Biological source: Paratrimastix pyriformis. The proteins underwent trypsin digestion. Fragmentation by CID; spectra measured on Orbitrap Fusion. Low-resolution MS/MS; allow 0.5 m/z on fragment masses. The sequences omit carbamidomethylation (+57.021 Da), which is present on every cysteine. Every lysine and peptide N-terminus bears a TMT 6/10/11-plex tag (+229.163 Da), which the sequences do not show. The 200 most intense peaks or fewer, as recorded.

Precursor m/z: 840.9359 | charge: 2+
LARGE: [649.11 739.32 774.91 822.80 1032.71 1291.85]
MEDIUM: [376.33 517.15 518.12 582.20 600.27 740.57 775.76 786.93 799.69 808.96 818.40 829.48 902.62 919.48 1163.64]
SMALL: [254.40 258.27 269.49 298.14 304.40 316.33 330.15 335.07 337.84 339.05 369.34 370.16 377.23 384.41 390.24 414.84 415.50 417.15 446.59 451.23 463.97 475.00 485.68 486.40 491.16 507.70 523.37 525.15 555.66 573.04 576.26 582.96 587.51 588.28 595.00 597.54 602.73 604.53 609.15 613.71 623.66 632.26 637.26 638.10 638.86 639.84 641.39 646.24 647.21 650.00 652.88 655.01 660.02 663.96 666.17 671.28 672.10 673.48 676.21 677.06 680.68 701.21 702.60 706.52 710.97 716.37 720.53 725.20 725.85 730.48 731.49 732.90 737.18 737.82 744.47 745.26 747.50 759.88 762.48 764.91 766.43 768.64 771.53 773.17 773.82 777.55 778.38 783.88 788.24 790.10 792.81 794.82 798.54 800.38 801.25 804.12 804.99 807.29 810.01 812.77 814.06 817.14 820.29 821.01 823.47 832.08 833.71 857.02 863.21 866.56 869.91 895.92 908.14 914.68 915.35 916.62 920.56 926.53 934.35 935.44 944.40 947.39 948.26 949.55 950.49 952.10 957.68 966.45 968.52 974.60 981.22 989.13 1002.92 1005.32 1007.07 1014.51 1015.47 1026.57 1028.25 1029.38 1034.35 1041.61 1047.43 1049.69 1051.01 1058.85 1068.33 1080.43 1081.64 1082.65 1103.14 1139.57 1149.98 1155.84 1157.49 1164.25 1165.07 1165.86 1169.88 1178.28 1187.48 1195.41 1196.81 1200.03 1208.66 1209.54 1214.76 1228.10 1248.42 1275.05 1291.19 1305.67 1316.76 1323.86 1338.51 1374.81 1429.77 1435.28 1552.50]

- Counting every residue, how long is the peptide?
  It contains 13 residues.

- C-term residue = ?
  That is asparagine (N).

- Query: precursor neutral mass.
  That works out to 1679.857 Da: (m/z − 1.00728) × 2.

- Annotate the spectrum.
  390.24 y3, 649.11 y5, 934.35 y8, 600.27 b4, 747.50 b5, 818.40 b6, 919.48 b7, 1032.71 b8, 1163.64 b9, 1291.85 b10, 582.20 b4-H2O, 800.38 b6-H2O, 1014.51 b8-H2O, 650.00 y5 13C, 801.25 b6-H2O 13C, 920.56 b7 13C, 935.44 y8 13C, 1015.47 b8-H2O 13C

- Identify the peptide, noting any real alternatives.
  LEGAFATIMQWAN (very high)

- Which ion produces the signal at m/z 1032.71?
  The peak at m/z 1032.71 comes from b8, that is, the first 8 residues (LEGAFATI), charge 1+.